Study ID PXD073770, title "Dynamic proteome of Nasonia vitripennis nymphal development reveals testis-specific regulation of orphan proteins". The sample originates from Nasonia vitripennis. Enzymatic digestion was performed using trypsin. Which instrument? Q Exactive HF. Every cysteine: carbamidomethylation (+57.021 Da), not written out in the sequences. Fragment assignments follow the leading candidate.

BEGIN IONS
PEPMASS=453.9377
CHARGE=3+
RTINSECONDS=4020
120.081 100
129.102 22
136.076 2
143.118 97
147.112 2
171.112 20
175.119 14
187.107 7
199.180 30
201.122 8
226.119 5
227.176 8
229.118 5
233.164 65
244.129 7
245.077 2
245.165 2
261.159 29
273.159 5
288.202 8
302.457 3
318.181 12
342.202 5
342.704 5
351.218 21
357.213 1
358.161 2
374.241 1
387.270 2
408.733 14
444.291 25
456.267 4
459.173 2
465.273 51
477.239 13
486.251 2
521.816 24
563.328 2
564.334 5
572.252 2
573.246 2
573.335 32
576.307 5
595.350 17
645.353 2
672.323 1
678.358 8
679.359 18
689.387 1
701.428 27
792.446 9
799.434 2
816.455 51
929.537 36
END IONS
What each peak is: 175.119 (y1 +R), 288.202 (y2 +L), 387.270 (y3 +V), 444.291 (y4 +G), 573.335 (y5 +E), 701.428 (y6 +K), 351.218 (y6^2), 816.455 (y7 +D), 408.733 (y7^2), 929.537 (y8 +I), 465.273 (y8^2), 521.816 (y9^2 +I), 595.350 (y10^2 +F), 171.112 (b2 +GL), 318.181 (b3 +F), 342.704 (y6-17^2), 799.434 (y7-17), 456.267 (y8-18^2), 143.118 (a2), 199.180 (internal II-28), 201.122 (internal ID-28), 227.176 (internal II), 229.118 (internal ID), 233.164 (internal LF-28), 244.129 (internal DK), 261.159 (internal LF), 342.202 (internal IID), 357.213 (internal IDK), 374.241 (internal LFI), 120.081 (F immonium)
Best candidate: GLFIIDKEGVLR
Certainty: 0.99
Not ruled out: n/a
Modifications: none
Formula: C63H106N16O17
Error: -0.7 ppm
Explained intensity: 85%
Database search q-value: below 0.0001
Protein's organism: Nasonia vitripennis
Neutral mass: 1358.791 Da
Order taken from the database: G1-L2